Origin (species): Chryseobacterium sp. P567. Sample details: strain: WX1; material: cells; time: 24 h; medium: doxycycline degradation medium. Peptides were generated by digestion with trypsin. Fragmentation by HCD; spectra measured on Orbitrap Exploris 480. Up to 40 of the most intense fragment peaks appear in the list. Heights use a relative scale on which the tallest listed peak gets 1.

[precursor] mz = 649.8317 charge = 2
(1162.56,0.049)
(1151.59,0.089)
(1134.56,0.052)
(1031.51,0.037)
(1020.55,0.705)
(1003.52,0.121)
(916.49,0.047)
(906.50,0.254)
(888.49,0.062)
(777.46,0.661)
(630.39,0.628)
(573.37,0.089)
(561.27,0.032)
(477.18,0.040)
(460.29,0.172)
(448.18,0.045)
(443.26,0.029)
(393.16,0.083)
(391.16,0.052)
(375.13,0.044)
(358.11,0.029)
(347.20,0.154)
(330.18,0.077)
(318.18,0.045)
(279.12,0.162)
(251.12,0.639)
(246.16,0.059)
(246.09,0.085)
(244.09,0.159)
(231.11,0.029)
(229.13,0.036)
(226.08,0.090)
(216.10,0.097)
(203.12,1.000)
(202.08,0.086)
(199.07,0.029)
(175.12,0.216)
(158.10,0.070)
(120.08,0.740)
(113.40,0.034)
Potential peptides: {"FMNEFGLITAR": "99%"}
Calculated mass: 1297.6489 Da
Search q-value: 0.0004
Precursor neutral mass: 1297.649 Da
Fragment assignments: 120.08 -> F immonium, 175.12 -> y1, 216.10 -> int(NE-CO), 226.08 -> int(NE-H2O), 229.13 -> y2-NH3, 244.09 -> int(NE), 246.09 -> int(MN), 246.16 -> y2, 251.12 -> a2, 279.12 -> b2, 318.18 -> int(FGL), 330.18 -> y3-NH3, 347.20 -> y3, 375.13 -> int(MNE), 391.16 -> int(NEF), 393.16 -> b3, 443.26 -> y4-NH3, 448.18 -> int(NEFG), 460.29 -> y4, 573.37 -> y5, 630.39 -> y6, 777.46 -> y7, 888.49 -> y8-H2O, 906.50 -> y8, 1003.52 -> y9-NH3, 1020.55 -> y9, 1134.56 -> y10-NH3, 1151.59 -> y10